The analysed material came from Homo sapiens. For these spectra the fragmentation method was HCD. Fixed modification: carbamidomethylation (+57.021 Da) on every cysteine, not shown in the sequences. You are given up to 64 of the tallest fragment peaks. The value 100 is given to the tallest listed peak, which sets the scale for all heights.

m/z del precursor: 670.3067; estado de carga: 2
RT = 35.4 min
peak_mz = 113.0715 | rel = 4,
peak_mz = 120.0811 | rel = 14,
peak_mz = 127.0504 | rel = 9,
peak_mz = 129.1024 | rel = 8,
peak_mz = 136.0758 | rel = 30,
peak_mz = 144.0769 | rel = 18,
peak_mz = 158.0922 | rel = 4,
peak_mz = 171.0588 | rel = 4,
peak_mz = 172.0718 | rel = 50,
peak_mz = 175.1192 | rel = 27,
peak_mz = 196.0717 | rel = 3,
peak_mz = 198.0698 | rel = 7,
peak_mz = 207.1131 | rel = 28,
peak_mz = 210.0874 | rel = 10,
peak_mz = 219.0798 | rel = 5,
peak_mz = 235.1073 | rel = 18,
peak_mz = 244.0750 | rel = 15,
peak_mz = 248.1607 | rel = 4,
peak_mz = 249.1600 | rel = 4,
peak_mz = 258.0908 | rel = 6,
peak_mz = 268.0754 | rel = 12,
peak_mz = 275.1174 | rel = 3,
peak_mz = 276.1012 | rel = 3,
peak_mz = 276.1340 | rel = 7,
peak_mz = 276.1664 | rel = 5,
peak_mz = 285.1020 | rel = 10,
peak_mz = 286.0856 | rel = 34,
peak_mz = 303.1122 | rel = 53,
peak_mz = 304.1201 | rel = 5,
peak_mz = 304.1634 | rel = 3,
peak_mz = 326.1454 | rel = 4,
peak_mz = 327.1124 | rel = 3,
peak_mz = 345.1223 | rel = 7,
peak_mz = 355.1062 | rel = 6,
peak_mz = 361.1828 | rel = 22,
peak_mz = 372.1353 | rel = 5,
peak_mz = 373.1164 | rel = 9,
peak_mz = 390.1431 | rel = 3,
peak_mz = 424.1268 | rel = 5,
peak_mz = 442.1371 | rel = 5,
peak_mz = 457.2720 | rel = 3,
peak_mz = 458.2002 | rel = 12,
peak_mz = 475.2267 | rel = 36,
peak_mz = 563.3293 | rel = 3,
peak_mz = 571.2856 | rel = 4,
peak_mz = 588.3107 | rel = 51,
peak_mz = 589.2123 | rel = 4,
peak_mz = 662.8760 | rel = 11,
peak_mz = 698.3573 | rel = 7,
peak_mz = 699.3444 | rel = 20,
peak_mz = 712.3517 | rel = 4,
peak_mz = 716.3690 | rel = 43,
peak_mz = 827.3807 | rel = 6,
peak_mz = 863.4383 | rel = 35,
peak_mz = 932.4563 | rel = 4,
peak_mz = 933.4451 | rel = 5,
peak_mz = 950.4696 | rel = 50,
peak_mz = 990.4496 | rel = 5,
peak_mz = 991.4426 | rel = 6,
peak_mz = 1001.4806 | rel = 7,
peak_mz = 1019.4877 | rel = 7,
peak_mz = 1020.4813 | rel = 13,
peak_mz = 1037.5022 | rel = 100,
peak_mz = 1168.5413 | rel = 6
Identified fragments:
* 120.0811 = F immonium
* 144.0769 = a2
* 158.0922 = y1-NH3
* 172.0718 = b2
* 175.1192 = y1
* 207.1131 = int(SF-CO)
* 219.0798 = int(MS)
* 235.1073 = int(SF)
* 258.0908 = int(GMS-H2O)
* 275.1174 = a3
* 276.1012 = int(GMS)
* 276.1340 = int(FQ)
* 285.1020 = b3-H2O
* 286.0856 = b3-NH3
* 303.1122 = b3
* 304.1634 = y2
* 361.1828 = y3
* 372.1353 = b4-H2O
* 373.1164 = b4-NH3
* 390.1431 = b4
* 458.2002 = y4-NH3
* 475.2267 = y4
* 571.2856 = y5-NH3
* 588.3107 = y5
* 698.3573 = y6-H2O
* 699.3444 = y6-NH3
* 716.3690 = y6
* 863.4383 = y7
* 932.4563 = y8-H2O
* 933.4451 = y8-NH3
* 950.4696 = y8
* 1019.4877 = y9-H2O
* 1020.4813 = y9-NH3
* 1037.5022 = y9
* 1168.5413 = y10
Rank 1: NGMSSFQLNGER (prob. 99%)
Calculated mass: 1338.5986 Da
Precursor error: +0.1 ppm
Protein match: Mitogen-activated protein kinase kinase kinase kinase 3 (MAP4K3, Q8IVH8)
Position in protein: 493-504
Organism: Homo sapiens